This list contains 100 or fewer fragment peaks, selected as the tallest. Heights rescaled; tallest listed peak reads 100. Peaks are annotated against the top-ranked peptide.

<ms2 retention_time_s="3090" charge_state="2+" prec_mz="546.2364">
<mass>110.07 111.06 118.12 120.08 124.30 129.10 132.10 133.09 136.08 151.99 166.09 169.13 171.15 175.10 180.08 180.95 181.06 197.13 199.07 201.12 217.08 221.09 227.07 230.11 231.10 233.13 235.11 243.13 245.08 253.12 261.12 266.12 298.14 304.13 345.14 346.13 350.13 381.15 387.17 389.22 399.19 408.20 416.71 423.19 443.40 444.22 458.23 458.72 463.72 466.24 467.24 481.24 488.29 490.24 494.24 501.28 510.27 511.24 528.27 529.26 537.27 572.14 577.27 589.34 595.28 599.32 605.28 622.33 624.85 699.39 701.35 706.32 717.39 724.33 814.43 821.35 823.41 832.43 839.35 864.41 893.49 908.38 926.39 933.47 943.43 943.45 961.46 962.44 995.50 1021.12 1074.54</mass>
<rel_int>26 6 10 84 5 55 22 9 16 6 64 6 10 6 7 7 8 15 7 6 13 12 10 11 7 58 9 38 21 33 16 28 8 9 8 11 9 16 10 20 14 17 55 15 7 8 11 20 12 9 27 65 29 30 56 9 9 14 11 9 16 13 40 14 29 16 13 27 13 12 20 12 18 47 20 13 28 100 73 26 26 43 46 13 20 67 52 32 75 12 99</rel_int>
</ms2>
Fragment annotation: 120.08 -> F immonium, 839.35 -> b7, 166.09 -> y1, 494.24 -> b4, 724.33 -> b6, 926.39 -> b8, 908.38 -> b8-H2O, 577.27 -> b5-H2O, 253.12 -> y2, 595.28 -> b5, 266.12 -> b2, 110.07 -> H immonium, 381.15 -> b3, 821.35 -> b7-H2O, 706.32 -> b6-H2O, 346.13 -> int(TED), 350.13 -> y3-H2O, 466.24 -> a4, 235.11 -> y2-H2O
Sequence: HQDITEDSF [secure]
PTMs: none
Mass error: +1.4 ppm
Cleavages seen: 7 of 8
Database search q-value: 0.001
Protein: NADH dehydrogenase [ubiquinone] 1 alpha subcomplex assembly factor 3 (NDUFAF3, Q9BU61)
Measured neutral mass: 1090.458 Da
Probable second peptide in the scan: PYKVTQDEL [z=2] - 132.10 -> y1, 261.12 -> b2, 389.22 -> b3, 488.29 -> b4, 589.34 -> b5, 605.28 -> y5, 717.39 -> b6, 961.46 -> b8, 995.50 -> y8

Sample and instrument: The sample under study is from Homo sapiens. Experimental condition: material: primary tumor tissue (colon); clinical group: mucinous adenocarcinoma; extract: HLA class I peptides (W6/32 immunoprecipitation). A protease was not used on the sample before the peptides were measured. The data come from Orbitrap Ascend.